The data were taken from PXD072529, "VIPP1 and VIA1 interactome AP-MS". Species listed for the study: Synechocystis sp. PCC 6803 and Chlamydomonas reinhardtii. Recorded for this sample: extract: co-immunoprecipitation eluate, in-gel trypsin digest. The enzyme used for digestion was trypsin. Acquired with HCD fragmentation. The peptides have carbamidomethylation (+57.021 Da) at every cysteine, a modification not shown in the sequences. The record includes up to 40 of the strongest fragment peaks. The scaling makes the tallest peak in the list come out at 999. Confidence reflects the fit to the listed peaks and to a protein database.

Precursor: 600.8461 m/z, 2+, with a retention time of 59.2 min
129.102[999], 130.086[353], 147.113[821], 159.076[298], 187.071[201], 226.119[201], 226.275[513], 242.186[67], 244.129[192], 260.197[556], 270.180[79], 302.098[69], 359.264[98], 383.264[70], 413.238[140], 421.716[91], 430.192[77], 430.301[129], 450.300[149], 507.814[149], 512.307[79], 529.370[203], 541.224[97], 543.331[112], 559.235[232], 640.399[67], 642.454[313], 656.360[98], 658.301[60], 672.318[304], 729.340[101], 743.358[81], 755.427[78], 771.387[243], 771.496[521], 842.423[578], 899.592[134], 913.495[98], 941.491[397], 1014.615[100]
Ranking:
1. DADKEIVAVIK	99%
Formula: C53H93N13O18; Error: +1.2 ppm; Intensity explained: 86%; Bonds covered: 10 of 10; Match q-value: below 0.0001; From protein: isoleucine--tRNA ligase (CHLRE_16g651750v5, A8J9F3); Position in protein: 395-405; Species: Chlamydomonas reinhardtii; Stretches of unproven order: none
Annotation: 129.102 -> y1-H2O | 147.113 -> y1 | 842.423 -> b8 | 260.197 -> y2 | 771.496 -> y7 | 941.491 -> b9 | 130.086 -> y1-NH3 | 642.454 -> y6 | 672.318 -> b6 | 159.076 -> a2 | 771.387 -> b7 | 559.235 -> b5 | 529.370 -> y5 | 187.071 -> b2 | 244.129 -> int. DK | 507.814 -> y9++ | 450.300 -> y8++ | 413.238 -> int. EIVA | 899.592 -> y8 | 430.301 -> y4 | 543.331 -> y10++ | 1014.615 -> y9 | 359.264 -> y3 | 913.495 -> a9 | 541.224 -> b5-H2O | 421.716 -> b8++ | 270.180 -> int. VAV | 430.192 -> b4 | 383.264 -> int. IVAV | 302.098 -> b3 | 242.186 -> y2-H2O